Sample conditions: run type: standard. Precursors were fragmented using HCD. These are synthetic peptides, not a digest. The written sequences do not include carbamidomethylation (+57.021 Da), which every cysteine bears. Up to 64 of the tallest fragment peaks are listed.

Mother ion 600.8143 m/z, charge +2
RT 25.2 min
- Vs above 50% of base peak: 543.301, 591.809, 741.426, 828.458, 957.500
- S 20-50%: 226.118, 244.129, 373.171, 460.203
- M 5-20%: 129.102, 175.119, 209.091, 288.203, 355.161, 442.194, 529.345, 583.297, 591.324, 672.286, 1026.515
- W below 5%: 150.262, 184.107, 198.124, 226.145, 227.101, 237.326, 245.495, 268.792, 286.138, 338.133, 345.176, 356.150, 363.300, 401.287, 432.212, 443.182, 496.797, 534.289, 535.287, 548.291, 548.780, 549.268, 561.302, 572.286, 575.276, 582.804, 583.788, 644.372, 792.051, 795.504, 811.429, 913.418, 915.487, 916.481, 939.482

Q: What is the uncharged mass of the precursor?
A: Computed: 1199.614 Da. Method: (m/z − 1.00728) × 2.

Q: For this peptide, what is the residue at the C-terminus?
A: R = arginine.

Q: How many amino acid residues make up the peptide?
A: 10 residues long.

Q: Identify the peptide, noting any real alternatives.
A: DKESPDQILR (99%)

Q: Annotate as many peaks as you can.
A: 591.809 = parent-H2O++; 957.500 = y_8; 828.458 = y_7; 741.426 = y_6; 543.301 = y_9++; 244.129 = b_2; 373.171 = b_3; 226.118 = b_2-H2O; 460.203 = b_4; 529.345 = y_4; 355.161 = b_3-H2O; 672.286 = b_6; 175.119 = y_1; 1026.515 = b_9; 442.194 = b_4-H2O; 288.203 = y_2; 939.482 = y_8-H2O; 401.287 = y_3; 345.176 = a_3; 227.101 = b_2-NH3; 913.418 = b_8; 644.372 = y_5; 432.212 = a_4; 811.429 = y_7-NH3

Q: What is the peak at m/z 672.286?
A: m/z 672.286 is b_6: the first 6 residues (DKESPD), charge 1+.

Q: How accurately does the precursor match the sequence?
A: Theory gives m/z 600.8146; the error is then -0.5 ppm.